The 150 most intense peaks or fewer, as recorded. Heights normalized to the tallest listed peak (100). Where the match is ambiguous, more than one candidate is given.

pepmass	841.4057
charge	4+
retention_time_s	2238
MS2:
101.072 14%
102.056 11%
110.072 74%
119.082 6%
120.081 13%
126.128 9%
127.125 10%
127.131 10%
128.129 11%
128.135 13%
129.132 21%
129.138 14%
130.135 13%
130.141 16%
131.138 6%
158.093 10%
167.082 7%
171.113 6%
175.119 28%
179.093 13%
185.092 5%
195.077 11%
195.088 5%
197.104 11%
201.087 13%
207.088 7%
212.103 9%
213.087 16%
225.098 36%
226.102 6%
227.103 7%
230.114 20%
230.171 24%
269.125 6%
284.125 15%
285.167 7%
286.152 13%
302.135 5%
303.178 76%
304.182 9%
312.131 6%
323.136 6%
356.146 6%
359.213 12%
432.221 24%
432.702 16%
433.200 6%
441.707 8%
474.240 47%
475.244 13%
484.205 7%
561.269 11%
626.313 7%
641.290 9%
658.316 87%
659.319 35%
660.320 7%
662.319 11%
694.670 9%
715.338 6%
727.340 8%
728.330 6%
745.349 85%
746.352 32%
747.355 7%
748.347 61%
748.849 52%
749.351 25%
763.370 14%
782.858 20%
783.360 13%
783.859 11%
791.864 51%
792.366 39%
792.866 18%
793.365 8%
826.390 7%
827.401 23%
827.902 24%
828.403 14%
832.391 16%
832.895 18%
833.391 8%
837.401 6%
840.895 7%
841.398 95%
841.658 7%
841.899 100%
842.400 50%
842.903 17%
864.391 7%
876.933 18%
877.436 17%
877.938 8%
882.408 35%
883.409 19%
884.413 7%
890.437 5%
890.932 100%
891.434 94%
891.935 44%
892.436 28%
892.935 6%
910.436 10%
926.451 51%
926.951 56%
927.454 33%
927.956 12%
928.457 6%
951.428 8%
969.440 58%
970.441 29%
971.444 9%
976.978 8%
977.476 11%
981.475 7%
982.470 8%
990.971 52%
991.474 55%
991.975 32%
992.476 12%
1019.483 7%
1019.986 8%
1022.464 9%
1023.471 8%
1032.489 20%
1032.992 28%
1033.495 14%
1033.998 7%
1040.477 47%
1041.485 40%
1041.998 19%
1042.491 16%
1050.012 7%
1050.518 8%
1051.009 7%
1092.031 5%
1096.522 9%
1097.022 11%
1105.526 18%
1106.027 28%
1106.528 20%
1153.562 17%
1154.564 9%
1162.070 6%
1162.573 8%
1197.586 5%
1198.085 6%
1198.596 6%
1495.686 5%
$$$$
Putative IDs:
- [+229.1629]-EDSTTFANREDSVVAETQLASHSPEEQR (0.99)
Calculated monoisotopic mass: 3361.5861 Da; Mass error: +2.2 ppm; Intensity explained: 81%; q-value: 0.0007; Source protein: LIM domain only 7 (Lmo7, A0AAQ4VMW3); Neutral mass: 3361.594 Da; Order taken from the database: N8-R9, E10-D11, T17-Q18, P24-E25
Annotation: 101.072 imm(Q), 102.056 imm(E), 110.072 imm(H), 120.081 imm(F), 126.128 reporter, 127.125 reporter, 127.131 reporter, 128.129 reporter, 128.135 reporter, 129.132 reporter, 129.138 reporter, 130.135 reporter, 130.141 reporter, 131.138 reporter, 158.093 y1-NH3, 167.082 internal-SP-H2O, 171.113 internal-VA, 175.119 y1, 185.092 internal-SP, 197.104 internal-SH-CO, 201.087 internal-AE, 207.088 internal-SH-H2O, 212.103 internal-TQ-H2O, 225.098 internal-SH, 226.102 internal-SH isotope, 227.103 internal-PE, 230.114 internal-TQ, 230.171 cleaved tag, 284.125 internal-DSV-H2O, 285.167 y2-H2O, 286.152 y2-NH3, 302.135 internal-DSV, 303.178 y2, 304.182 y2 isotope, 312.131 internal-SHS, 356.146 internal-PEE, 359.213 b1, 432.221 y3, 432.702 y7-H2O 2+, 433.200 y7-H2O 2+ isotope, 441.707 y7 2+, 474.240 b2, 475.244 b2 isotope, 484.205 internal-PEEQ, 561.269 b3, 626.313 b9 2+, 641.290 y5-NH3, 658.316 y5, 659.319 y5 isotope, 660.320 y5 2nd isotope, 662.319 b4, 727.340 y6-H2O, 745.349 y6, 746.352 y6 isotope, 747.355 y6 2nd isotope, 748.347 b11 2+, 748.849 b11 2+ isotope, 749.351 b11 2+ 2nd isotope, 763.370 b5, 782.858 b12-H2O 2+, 783.360 b12-H2O 2+ isotope, 783.859 b12-H2O 2+ 2nd isotope, 791.864 b12 2+, 792.366 b12 2+ isotope, 792.866 b12 2+ 2nd isotope, 793.365 b12 2+ 3rd isotope, 832.391 b13-H2O 2+, 832.895 b13-H2O 2+ isotope, 833.391 b13-H2O 2+ 2nd isotope, 864.391 y7-H2O, 882.408 y7, 883.409 y7 isotope, 884.413 y7 2nd isotope, 890.932 b14 2+, 891.434 b14 2+ isotope, 891.935 b14 2+ 2nd isotope, 892.436 b14 2+ 3rd isotope, 910.436 b6, 926.451 b15 2+, 926.951 b15 2+ isotope, 927.454 b15 2+ 2nd isotope, 927.956 b15 2+ 3rd isotope, 951.428 y8-H2O, 969.440 y8, 970.441 y8 isotope, 971.444 y8 2nd isotope, 981.475 b7, 982.470 b7 isotope, 990.971 b16 2+, 991.474 b16 2+ isotope, 991.975 b16 2+ 2nd isotope, 992.476 b16 2+ 3rd isotope, 1022.464 y9-H2O, 1023.471 y9-H2O isotope, 1032.489 b17-H2O 2+, 1032.992 b17-H2O 2+ isotope, 1033.495 b17-H2O 2+ 2nd isotope, 1033.998 b17-H2O 2+ 3rd isotope, 1040.477 y9, 1041.485 y9 isotope, 1042.491 y9 2nd isotope, 1096.522 b18-H2O 2+, 1097.022 b18-H2O 2+ isotope, 1105.526 b18 2+, 1106.027 b18 2+ isotope, 1106.528 b18 2+ 2nd isotope, 1153.562 y10, 1154.564 y10 isotope, 1162.070 b19 2+, 1162.573 b19 2+ isotope, 1197.586 b20 2+, 1198.085 b20 2+ isotope, 1198.596 b20 2+ 2nd isotope, 1495.686 b11

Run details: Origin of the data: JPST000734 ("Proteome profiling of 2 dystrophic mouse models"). The sample analysed here came from Mus musculus. The sample: strain: C57BL/6 background; material: tibialis anterior muscle; health: mixed: healthy and Duchenne muscular dystrophy models; multiplexed genotypes: wild type, mdx, mdx52 (3 mice each); fraction: IEF fraction 25. The protease used was trypsin. These are HCD spectra acquired on Q Exactive.